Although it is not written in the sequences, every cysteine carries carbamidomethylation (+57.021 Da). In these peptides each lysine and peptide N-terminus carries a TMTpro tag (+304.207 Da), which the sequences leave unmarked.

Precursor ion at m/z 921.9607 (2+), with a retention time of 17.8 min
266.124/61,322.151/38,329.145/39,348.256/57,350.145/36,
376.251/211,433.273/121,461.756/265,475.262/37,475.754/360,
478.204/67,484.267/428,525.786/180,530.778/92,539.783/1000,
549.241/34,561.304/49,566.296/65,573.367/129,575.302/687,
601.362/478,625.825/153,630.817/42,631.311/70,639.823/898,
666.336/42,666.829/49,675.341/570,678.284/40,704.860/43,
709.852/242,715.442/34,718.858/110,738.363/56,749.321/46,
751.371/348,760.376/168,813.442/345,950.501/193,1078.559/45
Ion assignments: 266.124 [int. HQ] | 329.145 [int. QAE] | 348.256 [a1] | 350.145 [int. PDH] | 376.251 [b1] | 433.273 [b2] | 478.204 [int. PDHQ] | 530.778 [b8-H2O^2+] | 539.783 [b8^2+] | 549.241 [int. PDHQA] | 566.296 [b9-H2O^2+] | 573.367 [a4] | 575.302 [b9^2+] | 601.362 [b4] | 630.817 [b10-H2O^2+] | 631.311 [b10-NH3^2+] | 639.823 [b10^2+] | 666.336 [b11-H2O^2+] | 666.829 [b11-NH3^2+] | 675.341 [b11^2+] | 678.284 [int. PDHQAE] | 709.852 [b12-H2O^2+] | 718.858 [b12^2+] | 760.376 [b13-H2O^2+] | 813.442 [b6] | 950.501 [b7] | 1078.559 [b8]
Sequence: AGPAPDHQAEASTVTS
Assignment confidence: very high, 99%
Molecular formula: C71[13C]7H124N20[15N]2O29 | Calculated monoisotopic mass: 1841.9080 Da | Precursor error: -0.6 ppm | Intensity explained: 74% | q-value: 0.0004 | From protein: Kininogen 1 (Kng2, Q5PQU1) | Measured neutral mass: 1841.907 Da | Residues the ladder does not order: P3-A4, P5-D6, T13-S16

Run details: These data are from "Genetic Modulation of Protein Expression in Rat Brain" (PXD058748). Species sampled: Rattus norvegicus. Sample details: material: whole brain. The protease here was trypsin. Fragment spectra were generated by HCD and measured on Orbitrap Fusion.